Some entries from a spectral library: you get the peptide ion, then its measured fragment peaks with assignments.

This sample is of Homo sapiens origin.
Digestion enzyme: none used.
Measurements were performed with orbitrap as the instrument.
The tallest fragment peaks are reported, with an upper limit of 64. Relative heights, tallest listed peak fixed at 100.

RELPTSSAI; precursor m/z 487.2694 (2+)
70.066 | 36% = imm. P
72.082 | 56%
74.061 | 5% = imm. T
84.045 | 4% = imm. E-H2O
86.097 | 63% = imm. L/I
110.072 | 5%
118.087 | 40%
120.081 | 24%
132.102 | 41% = y1
157.134 | 7%
159.077 | 6%
173.129 | 100%
188.071 | 9%
191.118 | 7%
199.108 | 6%
201.124 | 31%
203.140 | 18% = y2
205.098 | 5%
225.098 | 4%
227.103 | 11%
229.119 | 6%
257.198 | 8%
324.167 | 4%
326.171 | 4%
344.184 | 7%
373.630 | 5%
387.627 | 5%
399.236 | 20% = b3
411.199 | 4%
429.147 | 9%
438.152 | 45%
443.202 | 8%
478.682 | 4%
496.289 | 11% = b4
514.281 | 8%
528.284 | 5%
542.272 | 13%
551.331 | 19%
569.345 | 18% = a5
597.339 | 37% = b5
611.294 | 10%
627.348 | 5%
629.307 | 21%
648.346 | 19%
660.335 | 8%
666.359 | 19% = b6-H2O
684.366 | 13% = b6
698.395 | 5%
717.370 | 23%
726.372 | 7%
735.381 | 29%
743.402 | 11% = a7
753.391 | 54% = b7-H2O
756.378 | 4%
771.403 | 32% = b7
773.416 | 54%
774.246 | 4%
801.431 | 4%
814.439 | 30% = a8
842.437 | 39% = b8
855.407 | 8%
859.487 | 7%
944.582 | 12%
972.581 | 12%
Confidence: confident, 99%

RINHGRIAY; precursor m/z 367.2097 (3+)
86.097 | 16% = imm. L/I
87.056 | 5% = imm. N
110.072 | 88% = imm. H
112.087 | 9% = imm. R-NH3
136.076 | 47% = imm. Y
157.109 | 5%
165.055 | 26%
182.082 | 37% = y1
183.150 | 6%
197.104 | 5%
214.131 | 4% = internal-GR
225.172 | 5%
238.641 | 15%
239.803 | 4%
242.198 | 6% = a2
245.478 | 11%
252.146 | 5% = b4-H2O 2+
252.638 | 12% = b4-NH3 2+
254.161 | 4%
270.193 | 9% = b2
282.846 | 5%
287.220 | 11%
289.175 | 4%
291.844 | 7%
306.851 | 9%
307.180 | 23%
308.156 | 3%
310.189 | 4%
338.189 | 4%
346.703 | 4%
355.531 | 8%
356.241 | 14% = a3
358.696 | 23% = y6 2+
359.200 | 39% = b6-NH3 2+
384.237 | 62% = b3
389.686 | 6%
401.744 | 8%
410.257 | 7%
415.252 | 4% = b7-H2O 2+
415.744 | 15% = b7-NH3 2+
416.261 | 14%
460.271 | 4%
493.301 | 24% = a4
505.228 | 5%
521.296 | 13% = b4
579.329 | 95% = y5
589.312 | 4%
700.369 | 11%
716.389 | 7% = y6
733.412 | 100%
796.375 | 15%
802.480 | 22%
819.507 | 29% = a7
829.482 | 15%
846.501 | 20%
847.504 | 22% = b7
873.522 | 17%
890.545 | 56% = a8
901.511 | 42% = b8-NH3
918.541 | 29% = b8
936.551 | 65%
1040.574 | 4%
1082.588 | 59%
1100.615 | 33%
Confidence: confident, 99%